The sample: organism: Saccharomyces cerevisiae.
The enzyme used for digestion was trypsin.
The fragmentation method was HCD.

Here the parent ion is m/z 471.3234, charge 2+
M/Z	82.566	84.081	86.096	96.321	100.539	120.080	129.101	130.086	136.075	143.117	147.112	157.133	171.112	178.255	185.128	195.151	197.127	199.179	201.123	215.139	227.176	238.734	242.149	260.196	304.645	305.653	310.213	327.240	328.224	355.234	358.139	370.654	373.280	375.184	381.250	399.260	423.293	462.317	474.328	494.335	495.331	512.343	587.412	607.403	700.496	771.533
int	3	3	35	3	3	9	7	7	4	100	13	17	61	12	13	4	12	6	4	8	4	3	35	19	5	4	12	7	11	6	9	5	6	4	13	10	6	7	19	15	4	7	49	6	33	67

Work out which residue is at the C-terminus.
That is lysine (K).

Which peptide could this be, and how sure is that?
#1 GLAIITILK [99%]

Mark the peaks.
ion	m/z
y1	147.112
y2	260.196
y3	373.280
y4	474.328
y5	587.412
y6	700.496
y7	771.533
b2	171.112
b3	242.149
b4	355.234
y1-18	129.101
y1-17	130.086
a2	143.117
a4	327.240
precursor-18^2+	462.317
internal LA-28	157.133
internal LA	185.128
internal IT-18	197.127
internal II-28	199.179
internal IT	215.139
internal II	227.176
internal IIT-18	310.213
internal IIT	328.224
internal AIIT	399.260
imm K-17	84.081
imm L/I	86.096

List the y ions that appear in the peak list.
y1, y2, y3, y4, y5, y6 and y7.

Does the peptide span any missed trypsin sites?
Missed sites: 0.

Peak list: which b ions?
b2, b3 and b4.